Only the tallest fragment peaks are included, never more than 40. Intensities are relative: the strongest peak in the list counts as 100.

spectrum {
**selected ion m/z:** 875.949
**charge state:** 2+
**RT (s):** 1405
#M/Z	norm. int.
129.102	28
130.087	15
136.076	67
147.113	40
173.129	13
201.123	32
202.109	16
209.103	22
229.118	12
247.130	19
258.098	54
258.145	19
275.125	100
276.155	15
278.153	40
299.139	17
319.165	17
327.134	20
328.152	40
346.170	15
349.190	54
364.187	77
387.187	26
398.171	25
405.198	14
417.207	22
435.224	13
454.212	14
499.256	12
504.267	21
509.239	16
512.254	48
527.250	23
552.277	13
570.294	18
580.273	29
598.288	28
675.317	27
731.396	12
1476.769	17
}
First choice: HHAAYVNNLNIVEEK
Probability correct: 99%
Alternatives: none
Chemical formula: C77H119N23O24
Monoisotopic mass: 1749.8798 Da
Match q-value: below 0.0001
Protein match: Superoxide dismutase (A0A068Y602)
Protein positions: 54-68
Species: Echinococcus multilocularis
Observed mass: 1749.883 Da
Residues the ladder does not order: A3-N8, N10-I11
Explained peaks:
129.102 y1-H2O
130.087 y1-NH3
136.076 Imm-Y
147.113 y1
201.123 int. VE-CO
209.103 int. HA
229.118 int. VE
247.130 a2
258.145 y2-H2O
275.125 b2
276.155 y2
328.152 b3-H2O
387.187 y3-H2O
405.198 y3
454.212 b8 2+
504.267 y4
731.396 y6
1476.769 y13

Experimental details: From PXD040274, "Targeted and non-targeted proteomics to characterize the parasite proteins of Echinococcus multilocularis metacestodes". Sample organism: Echinococcus multilocularis. Peptides were produced with trypsin as the protease. How were the ions fragmented? By HCD.